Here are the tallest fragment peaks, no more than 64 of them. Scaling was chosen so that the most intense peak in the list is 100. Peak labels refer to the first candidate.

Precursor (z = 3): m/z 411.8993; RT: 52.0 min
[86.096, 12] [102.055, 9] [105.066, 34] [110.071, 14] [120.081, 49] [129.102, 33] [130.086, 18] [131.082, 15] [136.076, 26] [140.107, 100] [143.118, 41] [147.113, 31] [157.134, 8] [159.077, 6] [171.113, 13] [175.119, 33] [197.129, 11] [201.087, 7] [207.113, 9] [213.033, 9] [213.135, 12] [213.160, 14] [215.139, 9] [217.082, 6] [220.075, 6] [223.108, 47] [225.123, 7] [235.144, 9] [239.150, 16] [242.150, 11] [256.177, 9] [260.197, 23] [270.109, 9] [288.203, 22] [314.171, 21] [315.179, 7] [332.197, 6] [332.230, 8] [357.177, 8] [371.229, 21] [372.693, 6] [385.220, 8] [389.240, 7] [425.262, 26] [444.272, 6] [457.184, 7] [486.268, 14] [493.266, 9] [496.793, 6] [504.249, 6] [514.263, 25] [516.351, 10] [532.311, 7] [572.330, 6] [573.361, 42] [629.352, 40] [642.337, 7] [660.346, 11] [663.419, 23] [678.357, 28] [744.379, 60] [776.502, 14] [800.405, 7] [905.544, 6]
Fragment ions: 147.113 y1 +K, 260.197 y2 +L, 389.240 y3 +E, 573.361 y4 +K[Propionyl], 256.177 b2 +VR, 385.220 b3 +E, 514.263 b4 +E, 129.102 y1-H2O, 130.086 y1-NH3, 371.229 y3-H2O, 239.150 b2-NH3, 120.081 b2-NH3++, 486.268 a4, 86.096 imm(L/I), 102.055 imm(E)
Plausible peptides:
1. VREEFK[Propionyl]ELK	good, 90%
Mods: propionylation on K6; Formula: C56H92N14O17; Theoretical neutral mass: 1232.6765 Da; Explained intensity: 28%; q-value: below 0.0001; Protein: Prelamin-A/C (LMNA, P02545); Location: 109-117; Taxon: Homo sapiens

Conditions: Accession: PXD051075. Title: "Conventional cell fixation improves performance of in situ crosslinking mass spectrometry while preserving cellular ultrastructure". The study covers Escherichia coli and Homo sapiens. Recorded for this sample: strain: A549; material: cells; treatment: no fixation; dose: 1 mM labeling reagent; time: 30 min labeling; medium: Ham's F-12K with 10% FBS. Proteins were proteolysed with trypsin. Recorded with HCD fragmentation (instrument: Orbitrap Eclipse).